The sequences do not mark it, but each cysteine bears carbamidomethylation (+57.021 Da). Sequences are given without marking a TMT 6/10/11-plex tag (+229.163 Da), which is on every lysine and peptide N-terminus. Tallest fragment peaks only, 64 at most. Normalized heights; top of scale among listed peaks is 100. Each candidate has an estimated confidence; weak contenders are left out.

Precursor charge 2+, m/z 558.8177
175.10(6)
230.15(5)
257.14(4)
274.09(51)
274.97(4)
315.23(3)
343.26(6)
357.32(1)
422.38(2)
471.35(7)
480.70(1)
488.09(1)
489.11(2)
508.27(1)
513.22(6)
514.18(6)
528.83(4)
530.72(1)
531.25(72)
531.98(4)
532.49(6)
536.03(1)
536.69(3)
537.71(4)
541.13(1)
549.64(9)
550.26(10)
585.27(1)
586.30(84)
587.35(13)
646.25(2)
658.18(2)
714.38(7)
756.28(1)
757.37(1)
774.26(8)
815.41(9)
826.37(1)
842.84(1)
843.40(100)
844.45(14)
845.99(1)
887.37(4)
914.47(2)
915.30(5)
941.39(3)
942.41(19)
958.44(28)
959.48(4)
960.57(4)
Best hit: LQDQEVR 0.99
Modified residues: only the fixed ones | Precursor mass error: +6.3 ppm | Protein: Lysine--tRNA ligase, heat inducible (lysU, P0A8N6) | Protein positions: 160-166 | Order not shown by the fragments: none
Annotation:
  175.10 y1
  274.09 y2
  315.23 a1
  343.26 b1
  471.35 b2
  513.22 y4-H2O
  514.18 y4-NH3
  531.25 y4
  549.64 precursor-H2O^2
  586.30 b3
  587.35 b3 iso1
  646.25 y5
  714.38 b4
  774.26 y6
  815.41 a5
  843.40 b5
  844.45 b5 iso1
  942.41 b6

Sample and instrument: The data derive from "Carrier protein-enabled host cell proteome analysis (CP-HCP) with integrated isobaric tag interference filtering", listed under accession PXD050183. The sample is from Escherichia coli. Sample conditions: strain: DH5-alpha; material: cell lysate digest; medium: LB broth. Protein cleavage by trypsin. Spectra from Orbitrap Fusion, fragmentation method CID. The fragment scans are low resolution (about ±0.5 m/z).